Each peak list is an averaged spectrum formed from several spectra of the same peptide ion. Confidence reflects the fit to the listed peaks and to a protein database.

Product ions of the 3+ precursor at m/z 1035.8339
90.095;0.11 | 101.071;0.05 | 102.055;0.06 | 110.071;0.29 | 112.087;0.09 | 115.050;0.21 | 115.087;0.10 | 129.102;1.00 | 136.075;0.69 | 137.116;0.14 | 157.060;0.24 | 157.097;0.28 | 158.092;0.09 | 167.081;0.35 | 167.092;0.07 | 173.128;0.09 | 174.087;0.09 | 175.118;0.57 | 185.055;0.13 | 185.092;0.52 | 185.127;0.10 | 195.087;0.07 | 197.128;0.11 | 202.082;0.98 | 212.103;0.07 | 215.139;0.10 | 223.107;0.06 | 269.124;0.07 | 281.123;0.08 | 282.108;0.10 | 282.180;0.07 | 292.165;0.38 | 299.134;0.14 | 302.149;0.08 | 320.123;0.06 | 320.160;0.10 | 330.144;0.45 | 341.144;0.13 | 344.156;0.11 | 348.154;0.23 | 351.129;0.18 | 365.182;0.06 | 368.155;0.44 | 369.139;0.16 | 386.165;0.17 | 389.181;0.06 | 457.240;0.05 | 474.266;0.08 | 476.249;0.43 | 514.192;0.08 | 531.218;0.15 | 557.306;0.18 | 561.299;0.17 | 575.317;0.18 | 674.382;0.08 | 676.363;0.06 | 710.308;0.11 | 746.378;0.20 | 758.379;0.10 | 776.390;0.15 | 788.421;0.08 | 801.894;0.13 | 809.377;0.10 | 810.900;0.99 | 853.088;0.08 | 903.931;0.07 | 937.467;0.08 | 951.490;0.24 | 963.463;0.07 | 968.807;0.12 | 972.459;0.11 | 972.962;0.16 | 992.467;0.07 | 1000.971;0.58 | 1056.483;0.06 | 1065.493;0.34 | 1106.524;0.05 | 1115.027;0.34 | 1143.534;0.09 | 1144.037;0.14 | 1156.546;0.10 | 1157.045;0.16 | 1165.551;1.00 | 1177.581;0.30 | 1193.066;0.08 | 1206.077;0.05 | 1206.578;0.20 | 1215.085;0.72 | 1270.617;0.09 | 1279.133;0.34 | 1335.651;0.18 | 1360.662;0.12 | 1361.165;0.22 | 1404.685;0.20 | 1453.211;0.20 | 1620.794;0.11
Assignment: SNPSYKVTVEGHADERGTPEYNISLGER
Conf.: 0.99
Mods: none; Formula: C132H205N39O48; Explained intensity: 77%; Residues whose order the peaks leave open: S1-N2, A13-D14, G17-T18, P19-E20, L25-E27
Assignments: 175.118 [y1], 474.266 [y4], 561.299 [y5], 674.382 [y6], 788.421 [y7], 951.490 [y8], 476.249 [y8 2+], 1177.581 [y10], 1335.651 [y12], 746.378 [y13 2+], 1620.794 [y14], 810.900 [y14 2+], 903.931 [y16 2+], 972.459 [y17 2+], 1000.971 [y18 2+], 1065.493 [y19 2+], 1115.027 [y20 2+], 1165.551 [y21 2+], 1215.085 [y22 2+], 1279.133 [y23 2+], 1360.662 [y24 2+], 968.807 [y26 3+], 202.082 [b2], 299.134 [b3], 386.165 [b4], 776.390 [b7], 158.092 [y1-NH3], 344.156 [y3-NH3], 457.240 [y4-NH3], 801.894 [y14-H2O 2+], 963.463 [y17-H2O 2+], 992.467 [y18-NH3 2+], 1056.483 [y19-H2O 2+], 1106.524 [y20-NH3 2+], 1156.546 [y21-H2O 2+], 1157.045 [y21-NH3 2+], 1206.077 [y22-H2O 2+], 1206.578 [y22-NH3 2+], 1270.617 [y23-NH3 2+], 185.055 [b2-NH3], 281.123 [b3-H2O], 282.108 [b3-NH3], 368.155 [b4-H2O], 369.139 [b4-NH3], 531.218 [b5-H2O], 758.379 [b7-H2O], 174.087 [a2], 157.097 [int. PS-CO], 167.081 [int. PS-H2O], 167.092 [int. GH-CO], 185.092 [int. PS], 195.087 [int. GH], 212.103 [int. NP], 292.165 [int. YK], 330.144 [int. PSY-H2O], 348.154 [int. PSY], 575.317 [int. PSYKV], 676.363 [int. PSYKVT], 102.055 [E immonium], 110.071 [H immonium], 112.087 [R-NH3 immonium], 136.075 [Y immonium], 972.962 [y17 2+ 13C], 1361.165 [y24 2+ 13C]

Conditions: The sample analysed here came from Escherichia coli. Dissociation method: HCD.